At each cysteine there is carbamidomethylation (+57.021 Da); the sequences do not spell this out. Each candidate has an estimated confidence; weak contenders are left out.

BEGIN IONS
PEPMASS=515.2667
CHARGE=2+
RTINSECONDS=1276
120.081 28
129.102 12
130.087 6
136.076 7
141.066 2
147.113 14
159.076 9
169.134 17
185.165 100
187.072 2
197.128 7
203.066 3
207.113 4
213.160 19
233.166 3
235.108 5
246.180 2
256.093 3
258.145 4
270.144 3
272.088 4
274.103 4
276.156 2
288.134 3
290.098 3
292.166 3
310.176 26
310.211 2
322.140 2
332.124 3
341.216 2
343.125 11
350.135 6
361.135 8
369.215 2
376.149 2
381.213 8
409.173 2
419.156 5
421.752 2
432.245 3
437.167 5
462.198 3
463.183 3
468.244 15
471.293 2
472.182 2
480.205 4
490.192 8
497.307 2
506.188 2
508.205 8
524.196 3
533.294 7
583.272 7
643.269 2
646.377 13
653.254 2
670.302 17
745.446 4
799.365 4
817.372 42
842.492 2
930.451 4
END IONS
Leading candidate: VIFSDSAYK (secure)
Modified residues: none
Precursor error: +1.0 ppm
Matched intensity: 73%
Backbone bonds with an ion: 8 of 8
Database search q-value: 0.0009
Order not fixed by the main ion series: none
What each peak is: Imm-F 120.081, y1-18 129.102, y1-17 130.087, Imm-Y 136.076, internal SA-18 141.066, y1 147.113, internal SA 159.076, a2 185.165, internal SD 203.066, internal FS-28 207.113, b2 213.160, internal FS 235.108, internal DSA-18 256.093, internal SDS-18 272.088, internal DSA 274.103, internal SDS 290.098, y2-18 292.166, y2 310.176, internal SAY 322.140, internal FSD-18 332.124, internal FSD 350.135, internal SDSA 361.135, y3 381.213, internal FSDS 437.167, y4 468.244, y5 583.272, y6 670.302, y7-18 799.365, y7 817.372, y8 930.451

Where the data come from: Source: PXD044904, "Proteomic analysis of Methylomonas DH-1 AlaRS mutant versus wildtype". Species of origin: Methylomonas sp. Sample conditions: strain: DH-1; material: cells; medium: nitrate mineral salts medium with 20% methane. Peptides were generated by digestion with trypsin. These are HCD spectra acquired on Q Exactive Plus.